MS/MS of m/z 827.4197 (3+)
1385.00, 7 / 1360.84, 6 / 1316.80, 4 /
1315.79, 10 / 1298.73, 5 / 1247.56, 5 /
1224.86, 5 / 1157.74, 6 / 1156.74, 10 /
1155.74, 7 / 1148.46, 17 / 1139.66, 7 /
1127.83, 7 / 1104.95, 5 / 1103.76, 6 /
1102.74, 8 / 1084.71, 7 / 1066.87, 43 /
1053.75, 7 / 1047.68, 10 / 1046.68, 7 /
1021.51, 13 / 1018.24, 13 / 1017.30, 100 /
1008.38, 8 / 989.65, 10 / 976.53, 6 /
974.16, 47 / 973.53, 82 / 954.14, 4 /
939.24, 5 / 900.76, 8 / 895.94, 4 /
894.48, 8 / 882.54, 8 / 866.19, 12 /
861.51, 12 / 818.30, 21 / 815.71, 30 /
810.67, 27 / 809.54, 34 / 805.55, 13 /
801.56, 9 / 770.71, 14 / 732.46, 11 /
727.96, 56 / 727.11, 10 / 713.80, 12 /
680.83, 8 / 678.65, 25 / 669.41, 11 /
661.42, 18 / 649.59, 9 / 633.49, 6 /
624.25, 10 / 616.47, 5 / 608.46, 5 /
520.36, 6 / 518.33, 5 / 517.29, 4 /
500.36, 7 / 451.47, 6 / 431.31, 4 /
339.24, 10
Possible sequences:
1. QGYVSPNDQLYLIQEAPIEHR[Label:13C(6)15N(4)]: 99%
Modified residues: a heavy SILAC label on R21
Calculated monoisotopic mass: 2479.2371 Da
Error: +0.1 ppm
Matched intensity: 42%
Bonds covered: 8 of 20
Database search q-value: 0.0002
Taxon: Staphylococcus aureus
Observed mass: 2479.237 Da
Annotated peaks:
1017.30  y17(2+)
973.53  y16(2+)
1066.87  y18(2+)
678.65  y17(3+)
661.42  y5
1148.46  y19(2+) or b20(2+)
866.19  b15-H2O(2+)
861.51  y7
732.46  y6
989.65  y8
801.56  b14-H2O(2+) or y13-H2O(2+)
649.59  y16(3+)
680.83  b12-H2O(2+) or y11-H2O(2+)
1084.71  y9-H2O
633.49  b11(2+)
608.46  y10(2+)
518.33  b5-NH3
517.29  b5-H2O

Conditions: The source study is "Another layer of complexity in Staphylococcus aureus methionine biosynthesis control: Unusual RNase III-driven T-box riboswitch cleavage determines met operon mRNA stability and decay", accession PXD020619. The sample was taken from Staphylococcus aureus subsp. aureus str. Newman. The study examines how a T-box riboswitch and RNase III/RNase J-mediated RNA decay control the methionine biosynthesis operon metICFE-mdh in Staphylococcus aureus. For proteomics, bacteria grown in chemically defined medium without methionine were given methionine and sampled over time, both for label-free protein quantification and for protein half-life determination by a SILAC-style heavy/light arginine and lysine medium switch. Recorded for this sample: strain: Newman; material: cells; medium: chemically defined medium without methionine; treatment: methionine addition after methionine deprivation; dose: 10 mM methionine. Protease for the digest: trypsin. Fragments were measured at unit resolution, so match them within 0.5 m/z.